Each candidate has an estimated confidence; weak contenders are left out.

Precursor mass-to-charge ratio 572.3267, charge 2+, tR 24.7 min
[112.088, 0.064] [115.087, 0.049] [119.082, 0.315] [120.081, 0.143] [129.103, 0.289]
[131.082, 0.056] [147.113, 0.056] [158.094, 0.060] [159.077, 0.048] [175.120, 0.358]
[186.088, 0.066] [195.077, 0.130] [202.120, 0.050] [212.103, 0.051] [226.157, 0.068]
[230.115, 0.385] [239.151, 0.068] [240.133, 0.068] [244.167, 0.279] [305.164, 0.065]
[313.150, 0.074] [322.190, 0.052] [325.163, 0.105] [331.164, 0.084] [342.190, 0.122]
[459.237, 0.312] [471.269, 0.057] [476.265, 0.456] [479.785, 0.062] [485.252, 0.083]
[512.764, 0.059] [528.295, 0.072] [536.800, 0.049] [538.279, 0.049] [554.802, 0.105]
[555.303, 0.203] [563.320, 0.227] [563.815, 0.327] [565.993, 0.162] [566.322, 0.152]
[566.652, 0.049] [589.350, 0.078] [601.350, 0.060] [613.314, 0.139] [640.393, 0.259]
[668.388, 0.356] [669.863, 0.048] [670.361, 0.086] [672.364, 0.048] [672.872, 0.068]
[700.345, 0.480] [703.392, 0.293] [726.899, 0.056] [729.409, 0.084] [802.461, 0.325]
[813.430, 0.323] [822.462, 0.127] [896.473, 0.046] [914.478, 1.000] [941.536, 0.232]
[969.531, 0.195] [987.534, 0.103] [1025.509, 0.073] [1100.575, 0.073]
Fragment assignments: 175.120: y1+, 322.190: y2+, 476.265: y4+, 589.350: y5+, 703.392: y6+, 802.461: y7+, 479.785: y8++, 186.088: b2+, 342.190: b3+, 555.303: b5+, 668.388: b6+, 822.462: b8+, 969.531: b9+, 305.164: y2-NH3+, 459.237: y4-NH3+, 941.536: y8-NH3+, 471.269: y8-NH3++, 528.295: y9-NH3++, 325.163: b3-NH3+, 538.279: b5-NH3+, 158.094: a2+, 640.393: a6+, 563.320: parent-H2O++, 563.815: parent-NH3++, 112.088: R-NH3 immonium, 120.081: F immonium
Assignment: ANRVNIPGFR (prob. 99%)
Theoretical neutral mass: 1142.6309 Da | Mass error: +7.0 ppm | Intensity explained: 46% | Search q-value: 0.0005 | Protein match: Trigger factor (tig, A0A8S0Y1G2) | Location: 36-45 | Organism: Acididesulfobacillus acetoxydans | Measured neutral mass: 1142.639 Da | Peptide ends: one end was not made by the enzyme | Stretches of unproven order: A1-N2, P7-G8

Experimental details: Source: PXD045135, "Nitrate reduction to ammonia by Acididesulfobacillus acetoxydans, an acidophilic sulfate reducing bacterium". Taxon: Acididesulfobacillus acetoxydans. Sample conditions: strain: DSM 29876; material: cells; medium: anoxic basal medium with glycerol and yeast extract; time: mid-exponential phase; treatment: sulfate as electron acceptor (20 mM sulfate). The digestion used trypsin. Spectra were acquired by HCD fragmentation; the instrument was Orbitrap Exploris 480.